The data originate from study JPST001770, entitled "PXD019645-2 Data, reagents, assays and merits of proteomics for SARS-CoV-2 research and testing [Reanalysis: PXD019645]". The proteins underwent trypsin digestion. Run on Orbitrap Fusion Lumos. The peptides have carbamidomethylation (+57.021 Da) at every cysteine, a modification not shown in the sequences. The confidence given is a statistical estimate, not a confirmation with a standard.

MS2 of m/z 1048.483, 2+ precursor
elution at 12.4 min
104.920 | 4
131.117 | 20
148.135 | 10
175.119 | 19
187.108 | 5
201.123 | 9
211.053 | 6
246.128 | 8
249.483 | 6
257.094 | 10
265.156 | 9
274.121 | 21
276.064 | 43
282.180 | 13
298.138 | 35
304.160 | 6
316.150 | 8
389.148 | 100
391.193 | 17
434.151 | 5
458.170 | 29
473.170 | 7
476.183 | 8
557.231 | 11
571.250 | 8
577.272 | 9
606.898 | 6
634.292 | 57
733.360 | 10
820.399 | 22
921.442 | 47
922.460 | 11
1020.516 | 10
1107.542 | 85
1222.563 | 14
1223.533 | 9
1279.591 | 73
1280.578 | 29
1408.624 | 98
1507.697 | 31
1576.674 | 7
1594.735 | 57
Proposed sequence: LCDLSVEGDSVTSVGWSER, confident, 99%
PTMs: only the fixed ones
Calculated mass: 2094.9528 Da
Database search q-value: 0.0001
Measured neutral mass: 2094.951 Da
Labelled peaks: y1 175.12 | int SV 187.11 | int LS 201.12 | a2 246.13 | b2 274.12 | int CD 276.06 | int DLS-18 298.14 | y2 304.16 | int DLS 316.15 | b3 389.15 | y3 391.19 | int CDLS 476.18 | b5-18 571.25 | y4 577.27 | y5 634.29 | y6 733.36 | y7 820.40 | y8 921.44 | y9 1020.52 | y10 1107.54 | y11 1222.56 | y12 1279.59 | y13 1408.62 | y14 1507.70 | y15 1594.74